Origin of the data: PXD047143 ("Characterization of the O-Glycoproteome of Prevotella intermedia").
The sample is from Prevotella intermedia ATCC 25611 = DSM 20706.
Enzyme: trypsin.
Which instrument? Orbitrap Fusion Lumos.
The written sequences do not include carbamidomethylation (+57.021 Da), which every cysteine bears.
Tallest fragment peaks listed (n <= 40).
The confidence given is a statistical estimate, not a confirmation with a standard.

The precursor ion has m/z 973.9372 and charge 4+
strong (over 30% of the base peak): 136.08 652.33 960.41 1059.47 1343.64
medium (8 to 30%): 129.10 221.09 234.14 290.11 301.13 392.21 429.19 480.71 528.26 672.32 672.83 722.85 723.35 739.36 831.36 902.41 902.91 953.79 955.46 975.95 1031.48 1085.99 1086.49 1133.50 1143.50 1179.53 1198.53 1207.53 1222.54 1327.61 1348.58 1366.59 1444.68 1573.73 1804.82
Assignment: YHQVSTDEVYGSLGADGYFTEETPLCPHSPYSASK
Estimated probability: 99%
Molecular formula: C172H246N42O60S
Cleavages seen: 21 of 34
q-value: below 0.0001
Observed mass: 3891.720 Da
Order not shown by the fragments: Y1-H2, S5-D7, G11-S12, G14-A15, G17-Y18, T20-E21, P24-L25, C26-H28, P30-Y31, S32-A33, S34-K35
Explained peaks:
mz,ion
1059.47,b9
1343.64,y12
136.08,immonium Y
960.41,b8
652.33,y6
739.36,y7
1348.58,b12-H2O
429.19,b3
1207.53,y22++
831.36,b7
1444.68,y13
1222.54,b10
1086.49,y19++ 13C
902.91,y16++ 13C
672.83,y12++ 13C
672.32,y12++
528.26,b4
1133.50,y10
301.13,b2
975.95,y17++
902.41,y16++
1085.99,y19++
392.21,y4
1366.59,b12
221.09,YG internal
1573.73,y14
1198.53,y22-H2O++
723.35,y13++ 13C
234.14,y2
129.10,y1-H2O
1031.48,a9
722.85,y13++
480.71,b8++
1143.50,y20++
955.46,y9-H2O